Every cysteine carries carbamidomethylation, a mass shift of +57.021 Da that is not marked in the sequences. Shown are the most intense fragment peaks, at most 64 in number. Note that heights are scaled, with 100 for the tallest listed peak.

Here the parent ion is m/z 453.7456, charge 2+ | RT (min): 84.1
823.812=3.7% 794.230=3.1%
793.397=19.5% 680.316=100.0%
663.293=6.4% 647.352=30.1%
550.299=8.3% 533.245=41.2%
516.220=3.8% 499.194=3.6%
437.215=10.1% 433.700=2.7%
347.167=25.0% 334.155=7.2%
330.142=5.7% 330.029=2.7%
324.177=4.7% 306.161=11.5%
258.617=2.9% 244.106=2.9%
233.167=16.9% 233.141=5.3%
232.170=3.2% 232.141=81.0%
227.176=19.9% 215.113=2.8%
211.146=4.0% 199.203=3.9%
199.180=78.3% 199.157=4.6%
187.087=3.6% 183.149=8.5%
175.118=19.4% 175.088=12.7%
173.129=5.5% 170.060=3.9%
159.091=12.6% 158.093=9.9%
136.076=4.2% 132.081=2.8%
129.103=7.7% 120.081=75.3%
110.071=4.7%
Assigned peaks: 680.316: y5; 232.141: y2; 199.180: a2; 120.081: immonium F; 533.245: y4; 347.167: y3; 227.176: b2; 793.397: y6; 175.118: y1; 159.091: immonium W; 306.161: int(FW-CO); 158.093: y1-NH3; 334.155: int(FW); 663.293: y5-NH3; 330.142: y3-NH3; 516.220: y4-NH3; 258.617: y4-NH3(2+); 215.113: y2-NH3
Likeliest peptide: LLFWDGR (99%)
PTMs: none | Chemical formula: C44H63N11O10 | Monoisotopic mass: 905.4759 Da | Error: +0.8 ppm | Observed mass: 905.477 Da | Order taken from the database: none

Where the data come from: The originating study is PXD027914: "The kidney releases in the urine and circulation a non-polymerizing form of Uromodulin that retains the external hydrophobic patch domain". This one is from Homo sapiens. Sample details: material: urine; method: Orbitrap Exploris 480, FAIMS 3 compensation voltages, 180 min gradient. Cleavage enzyme: trypsin. The fragmentation method was HCD.